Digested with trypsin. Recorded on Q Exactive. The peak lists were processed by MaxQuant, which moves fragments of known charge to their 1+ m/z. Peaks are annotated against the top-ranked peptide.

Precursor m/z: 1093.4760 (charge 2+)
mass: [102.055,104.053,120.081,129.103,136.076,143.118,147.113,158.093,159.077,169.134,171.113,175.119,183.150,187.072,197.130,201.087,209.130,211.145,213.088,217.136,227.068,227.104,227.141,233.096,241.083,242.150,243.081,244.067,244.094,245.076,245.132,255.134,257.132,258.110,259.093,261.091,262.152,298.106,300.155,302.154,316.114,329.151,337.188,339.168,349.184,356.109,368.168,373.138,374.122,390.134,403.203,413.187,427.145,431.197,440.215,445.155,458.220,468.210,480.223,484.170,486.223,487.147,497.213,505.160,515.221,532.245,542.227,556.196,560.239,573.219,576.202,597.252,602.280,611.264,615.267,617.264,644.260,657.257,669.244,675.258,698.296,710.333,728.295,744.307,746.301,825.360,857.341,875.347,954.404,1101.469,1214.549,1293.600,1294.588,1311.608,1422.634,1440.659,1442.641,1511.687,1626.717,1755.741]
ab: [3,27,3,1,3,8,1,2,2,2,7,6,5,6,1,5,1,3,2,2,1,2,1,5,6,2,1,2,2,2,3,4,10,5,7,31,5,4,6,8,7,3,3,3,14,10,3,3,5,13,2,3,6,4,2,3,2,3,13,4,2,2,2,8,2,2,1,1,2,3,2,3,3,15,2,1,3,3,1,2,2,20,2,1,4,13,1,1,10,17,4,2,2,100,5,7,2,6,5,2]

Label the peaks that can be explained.
y1 at 175.119; y2 at 262.152; y3 at 349.184; y4 at 480.223; y5 at 611.264; y6 at 710.333; y7 at 825.360; y8 at 954.404; y9 at 1101.469; y10 at 1214.549; y11 at 1311.608; y12 at 1440.659; y13 at 1511.687; y14 at 1626.717; b2 at 171.113; b3 at 302.154; b4 at 431.197; b5 at 560.239; b7 at 746.301; b8 at 875.347; y1-NH3 at 158.093; y11-H2O at 1293.600; y11-NH3 at 1294.588; y12-H2O at 1422.634; b4-H2O at 413.187; b5-H2O at 542.227; b6-H2O at 657.257; b7-H2O at 728.295; b8-H2O at 857.341; a2 at 143.118; a4 at 403.203; a5 at 532.245; DA-CO internal at 159.077; PI-CO internal at 183.150; DA internal at 187.072; AE internal at 201.087; PI internal at 211.145; LM-CO internal at 217.136; ED-H2O internal at 227.068; EP internal at 227.104; ME-CO internal at 233.096; EE-H2O internal at 241.083; ME-H2O internal at 243.081; ED internal at 245.076; LM internal at 245.132; EE internal at 259.093; ME internal at 261.091; EDA-H2O internal at 298.106; EDA internal at 316.114; EED-H2O internal at 356.109; EED internal at 374.122; MEE internal at 390.134; EEDA internal at 445.155; MEED internal at 505.160; PIFED internal at 602.280; immonium E at 102.055; immonium M at 104.053; immonium F at 120.081

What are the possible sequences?
GLMEEDAEPIFEDVMMSSR (very high)

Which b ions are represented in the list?
b2, b3, b4, b5, b7 and b8.

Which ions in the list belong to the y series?
y1, y2, y3, y4, y5, y6, y7, y8, y9, y10, y11, y12, y13 and y14.